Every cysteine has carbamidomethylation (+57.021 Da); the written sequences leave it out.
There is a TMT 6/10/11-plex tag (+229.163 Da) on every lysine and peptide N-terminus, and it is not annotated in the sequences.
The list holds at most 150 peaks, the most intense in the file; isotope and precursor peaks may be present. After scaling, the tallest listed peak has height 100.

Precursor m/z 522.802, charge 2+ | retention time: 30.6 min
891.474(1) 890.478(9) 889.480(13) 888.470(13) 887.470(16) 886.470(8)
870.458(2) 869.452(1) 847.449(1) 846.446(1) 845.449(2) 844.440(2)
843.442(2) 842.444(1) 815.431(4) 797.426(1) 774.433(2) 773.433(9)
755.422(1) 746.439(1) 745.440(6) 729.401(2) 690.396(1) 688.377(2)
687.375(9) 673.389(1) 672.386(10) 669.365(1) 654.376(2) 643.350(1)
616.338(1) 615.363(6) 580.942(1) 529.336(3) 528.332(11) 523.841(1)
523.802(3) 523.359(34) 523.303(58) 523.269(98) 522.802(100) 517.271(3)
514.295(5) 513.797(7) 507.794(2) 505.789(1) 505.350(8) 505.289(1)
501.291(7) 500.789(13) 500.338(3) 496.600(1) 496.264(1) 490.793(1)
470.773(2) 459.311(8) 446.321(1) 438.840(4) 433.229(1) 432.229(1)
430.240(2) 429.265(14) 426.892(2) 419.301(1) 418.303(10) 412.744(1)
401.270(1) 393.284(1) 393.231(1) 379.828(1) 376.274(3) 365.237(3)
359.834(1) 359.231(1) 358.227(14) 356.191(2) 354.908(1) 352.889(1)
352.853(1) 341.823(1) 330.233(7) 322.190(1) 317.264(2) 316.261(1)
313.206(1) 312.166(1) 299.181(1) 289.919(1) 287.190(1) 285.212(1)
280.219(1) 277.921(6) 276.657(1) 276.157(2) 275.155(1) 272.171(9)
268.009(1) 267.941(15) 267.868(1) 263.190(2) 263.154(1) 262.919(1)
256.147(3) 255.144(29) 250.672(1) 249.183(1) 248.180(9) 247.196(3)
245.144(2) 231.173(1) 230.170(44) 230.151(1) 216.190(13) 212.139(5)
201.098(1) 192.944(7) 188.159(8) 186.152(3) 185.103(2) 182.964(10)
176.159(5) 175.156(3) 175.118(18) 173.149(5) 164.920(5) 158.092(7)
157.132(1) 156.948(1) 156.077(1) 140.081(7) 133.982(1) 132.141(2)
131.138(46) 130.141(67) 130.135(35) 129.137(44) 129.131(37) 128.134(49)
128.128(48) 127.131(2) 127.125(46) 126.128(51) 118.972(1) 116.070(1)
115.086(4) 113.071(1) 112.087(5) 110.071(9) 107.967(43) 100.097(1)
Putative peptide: QAVSGTPR
Probability: 99%
Mods: only the fixed ones | Elemental formula: C41[13C]4H78N13[15N]O14 | Monoisotopic mass: 1043.5926 Da | Matched intensity: 63% | Backbone bonds with an ion: 7 of 7 | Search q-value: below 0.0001 | Measured neutral mass: 1043.589 Da
Annotation: 522.802 is parent++; 130.141 is tag reporter; 523.303 is parent++ M+1; 126.128 is tag reporter; 128.134 is tag reporter; 128.128 is tag reporter; 131.138 is tag reporter; 127.125 is tag reporter; 129.137 is tag reporter; 230.170 is intact tag; 129.131 is tag reporter; 130.135 is tag reporter; 255.144 is y2-NH3; 175.118 is y1; 358.227 is b1; 429.265 is b2; 528.332 is b3; 672.386 is b5; 272.171 is y2; 687.375 is y7; 773.433 is b6; 158.092 is y1-NH3; 513.797 is parent-H2O++; 330.233 is a1; 615.363 is b4; 745.440 is a6; 514.295 is parent-H2O++ M+1; 112.087 is immonium R-NH3; 517.271 is y5; 256.147 is y2-NH3 M+1; 529.336 is b3 M+1; 500.338 is a3; 523.802 is parent++ M+2; 356.191 is y3-NH3; 774.433 is b6 M+1; 654.376 is b5-H2O; 688.377 is y7 M+1; 132.141 is tag reporter M+1; 127.131 is tag reporter; 430.240 is y4; 231.173 is intact tag M+1; 673.389 is b5 M+1; 669.365 is y7-H2O; 401.270 is a2; 746.439 is a6 M+1; 755.422 is b6-H2O; 616.338 is y6; 359.231 is b1 M+1

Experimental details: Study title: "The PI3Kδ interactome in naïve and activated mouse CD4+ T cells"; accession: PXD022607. The sample material stems from Mus musculus. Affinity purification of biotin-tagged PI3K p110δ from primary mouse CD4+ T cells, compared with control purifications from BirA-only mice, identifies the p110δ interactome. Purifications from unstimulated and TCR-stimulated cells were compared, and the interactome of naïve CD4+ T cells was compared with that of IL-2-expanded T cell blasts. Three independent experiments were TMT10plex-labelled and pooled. Proteins were proteolysed with trypsin. Peptides were fragmented with HCD and the spectra were recorded on Q Exactive Plus.